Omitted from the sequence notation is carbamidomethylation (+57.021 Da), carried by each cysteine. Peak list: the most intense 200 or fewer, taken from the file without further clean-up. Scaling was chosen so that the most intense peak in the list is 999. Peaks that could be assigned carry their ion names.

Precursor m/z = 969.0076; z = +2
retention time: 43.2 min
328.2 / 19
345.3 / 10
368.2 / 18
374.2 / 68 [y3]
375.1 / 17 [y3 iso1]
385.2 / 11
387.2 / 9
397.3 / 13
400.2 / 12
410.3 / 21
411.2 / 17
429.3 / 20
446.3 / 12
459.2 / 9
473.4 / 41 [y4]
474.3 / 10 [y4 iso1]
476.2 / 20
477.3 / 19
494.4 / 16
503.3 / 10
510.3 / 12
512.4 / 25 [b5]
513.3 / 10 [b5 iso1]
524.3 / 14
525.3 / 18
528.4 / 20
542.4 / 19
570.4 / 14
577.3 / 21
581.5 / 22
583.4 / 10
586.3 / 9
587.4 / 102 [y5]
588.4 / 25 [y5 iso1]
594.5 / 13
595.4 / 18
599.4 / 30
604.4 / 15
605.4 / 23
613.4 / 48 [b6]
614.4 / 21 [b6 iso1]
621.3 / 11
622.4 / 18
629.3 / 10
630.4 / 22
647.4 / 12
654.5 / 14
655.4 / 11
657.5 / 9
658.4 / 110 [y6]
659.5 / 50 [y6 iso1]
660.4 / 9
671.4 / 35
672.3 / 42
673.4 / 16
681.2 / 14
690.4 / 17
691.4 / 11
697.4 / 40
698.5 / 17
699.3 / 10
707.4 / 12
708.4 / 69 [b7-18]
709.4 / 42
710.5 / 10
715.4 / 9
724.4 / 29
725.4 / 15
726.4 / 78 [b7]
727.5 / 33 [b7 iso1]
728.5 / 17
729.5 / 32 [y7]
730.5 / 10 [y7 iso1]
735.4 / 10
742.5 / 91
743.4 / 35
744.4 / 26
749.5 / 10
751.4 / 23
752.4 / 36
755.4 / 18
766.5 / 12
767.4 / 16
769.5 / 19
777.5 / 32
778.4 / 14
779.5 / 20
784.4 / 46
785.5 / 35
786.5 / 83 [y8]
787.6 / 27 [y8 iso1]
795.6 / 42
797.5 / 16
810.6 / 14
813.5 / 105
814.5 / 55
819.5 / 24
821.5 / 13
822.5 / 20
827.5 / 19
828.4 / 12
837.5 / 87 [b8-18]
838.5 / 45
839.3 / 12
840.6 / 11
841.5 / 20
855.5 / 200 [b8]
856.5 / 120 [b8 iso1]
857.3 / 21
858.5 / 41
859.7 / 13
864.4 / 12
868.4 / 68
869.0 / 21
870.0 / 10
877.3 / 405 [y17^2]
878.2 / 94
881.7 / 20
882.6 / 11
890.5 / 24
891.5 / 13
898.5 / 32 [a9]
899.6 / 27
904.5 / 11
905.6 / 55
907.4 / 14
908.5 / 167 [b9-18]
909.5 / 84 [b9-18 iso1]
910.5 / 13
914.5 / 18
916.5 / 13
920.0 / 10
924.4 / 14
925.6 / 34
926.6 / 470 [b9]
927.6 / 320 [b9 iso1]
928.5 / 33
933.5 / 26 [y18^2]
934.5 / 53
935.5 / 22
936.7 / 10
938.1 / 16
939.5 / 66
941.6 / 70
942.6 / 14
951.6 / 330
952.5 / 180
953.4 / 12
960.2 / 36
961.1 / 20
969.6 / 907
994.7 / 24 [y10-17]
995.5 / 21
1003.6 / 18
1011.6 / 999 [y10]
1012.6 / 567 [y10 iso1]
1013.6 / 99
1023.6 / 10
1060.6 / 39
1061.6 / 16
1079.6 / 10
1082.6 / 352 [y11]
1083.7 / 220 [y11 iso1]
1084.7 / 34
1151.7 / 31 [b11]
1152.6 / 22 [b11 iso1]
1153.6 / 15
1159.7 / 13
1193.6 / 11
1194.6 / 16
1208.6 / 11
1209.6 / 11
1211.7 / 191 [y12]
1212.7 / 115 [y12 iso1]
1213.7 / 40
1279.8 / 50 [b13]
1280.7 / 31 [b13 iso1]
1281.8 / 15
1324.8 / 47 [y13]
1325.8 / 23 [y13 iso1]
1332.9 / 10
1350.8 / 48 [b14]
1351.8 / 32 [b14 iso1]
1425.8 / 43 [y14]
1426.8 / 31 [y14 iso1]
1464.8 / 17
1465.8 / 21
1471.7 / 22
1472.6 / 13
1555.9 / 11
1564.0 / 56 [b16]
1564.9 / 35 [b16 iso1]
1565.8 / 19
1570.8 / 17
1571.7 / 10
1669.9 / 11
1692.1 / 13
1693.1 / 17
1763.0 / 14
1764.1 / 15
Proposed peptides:
  ALPTETLEAPQGAANVQAR	0.99
PTMs: none
Elemental formula: C82H137N25O29
Error: -0.4 ppm
Observed mass: 1936.001 Da
Specificity: one end was not made by the enzyme

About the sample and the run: Sample source (organism): Cutibacterium granulosum DSM 20700. Cleavage enzyme: trypsin. Spectra were acquired by CID fragmentation; the instrument was Orbitrap Fusion Lumos. Expect fragment mass errors of up to 0.5 m/z.